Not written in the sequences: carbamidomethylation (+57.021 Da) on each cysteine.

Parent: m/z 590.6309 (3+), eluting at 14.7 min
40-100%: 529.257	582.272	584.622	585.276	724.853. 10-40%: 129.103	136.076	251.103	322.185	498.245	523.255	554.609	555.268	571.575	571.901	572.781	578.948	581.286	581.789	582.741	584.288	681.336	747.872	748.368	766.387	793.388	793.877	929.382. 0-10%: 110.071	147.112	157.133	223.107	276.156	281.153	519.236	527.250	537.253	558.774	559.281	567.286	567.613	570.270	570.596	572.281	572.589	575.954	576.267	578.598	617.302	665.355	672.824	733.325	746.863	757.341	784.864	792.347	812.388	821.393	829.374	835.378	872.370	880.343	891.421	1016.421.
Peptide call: ALHSQASAISQDREEK (0.99)
Modified residues: none | Precursor mass error: +0.3 ppm | Share of listed intensity explained: 47% | Bonds covered: 10 of 15 | Measured neutral mass: 1768.871 Da
Annotated peaks: 110.071 is imm(H), 129.103 is y1-H2O, 147.112 is y1, 157.133 is a2, 276.156 is y2, 281.153 is y4^2, 322.185 is b3, 529.257 is y14^3, 572.781 is y10-H2O^2, 581.789 is y10^2, 584.622 is precursor-H2O^3, 617.302 is y11^2, 672.824 is y12-NH3^2, 681.336 is y12^2, 724.853 is y13^2, 747.872 is b14^2, 748.368 is b8-H2O, 766.387 is b8, 784.864 is y14-NH3^2, 793.388 is y14^2, 812.388 is b15^2, 891.421 is y7

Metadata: Sample conditions: run type: standard. The spectra were recorded with HCD fragmentation. No biological sample was used; the peptides were synthesised.